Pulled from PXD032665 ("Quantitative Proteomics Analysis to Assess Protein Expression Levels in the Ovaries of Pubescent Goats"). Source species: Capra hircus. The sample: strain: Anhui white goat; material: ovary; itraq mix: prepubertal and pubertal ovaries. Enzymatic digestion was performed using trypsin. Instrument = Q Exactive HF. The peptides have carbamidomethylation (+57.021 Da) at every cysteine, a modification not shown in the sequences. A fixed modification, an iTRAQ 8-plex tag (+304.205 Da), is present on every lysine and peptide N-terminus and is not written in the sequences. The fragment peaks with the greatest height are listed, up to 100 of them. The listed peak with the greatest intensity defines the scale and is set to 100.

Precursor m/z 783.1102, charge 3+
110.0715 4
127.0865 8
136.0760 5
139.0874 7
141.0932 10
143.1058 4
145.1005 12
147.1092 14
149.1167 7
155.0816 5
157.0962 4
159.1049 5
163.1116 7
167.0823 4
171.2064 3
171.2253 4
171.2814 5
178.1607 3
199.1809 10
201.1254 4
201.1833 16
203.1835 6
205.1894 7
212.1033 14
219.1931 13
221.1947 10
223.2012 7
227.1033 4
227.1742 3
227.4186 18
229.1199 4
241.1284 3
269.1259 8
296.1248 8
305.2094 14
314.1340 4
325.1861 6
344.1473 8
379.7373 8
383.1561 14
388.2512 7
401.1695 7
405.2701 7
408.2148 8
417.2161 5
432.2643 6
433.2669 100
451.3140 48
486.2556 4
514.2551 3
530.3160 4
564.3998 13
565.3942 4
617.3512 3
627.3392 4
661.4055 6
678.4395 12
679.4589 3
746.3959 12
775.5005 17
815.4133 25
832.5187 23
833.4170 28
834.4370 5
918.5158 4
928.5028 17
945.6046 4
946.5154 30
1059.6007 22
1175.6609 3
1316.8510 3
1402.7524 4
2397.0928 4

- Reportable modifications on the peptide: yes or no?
  No.

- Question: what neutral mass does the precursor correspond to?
  2346.309 Da, obtained as 3 × (m/z − 1.00728).

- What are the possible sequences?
  QPSESILLDDLGPNLK - high, 99%

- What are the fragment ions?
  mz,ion
433.27,b1
451.31,y1
946.52,b6
833.42,b5
815.41,b5-H2O
832.52,y5
1059.60,b7
928.50,b6-H2O
775.50,y4
305.21,whole tag
212.10,int(PN)
564.40,y2
746.40,b4
678.44,y3
199.18,int(IL-CO)
127.09,int(GP-CO)
296.12,int(PSE-H2O)
269.13,int(GPN)
379.74,y4-NH3++
405.27,a1
388.25,y4++
325.19,int(PNL)
661.41,y3-NH3
155.08,int(GP)
918.52,a6
1402.75,b10
314.13,int(PSE)
530.32,b2
945.60,y6
227.17,int(IL)
1175.66,y8
617.35,b3

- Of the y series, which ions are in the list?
  y1, y2, y3, y4, y5, y6 and y8.

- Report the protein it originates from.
  Acyl-CoA dehydrogenase family member 10 (LOC102181144, A0A452FCA8), residues 204 to 219; the same sequence is also encoded elsewhere (other genes: 7).

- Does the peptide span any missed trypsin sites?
  No site was missed.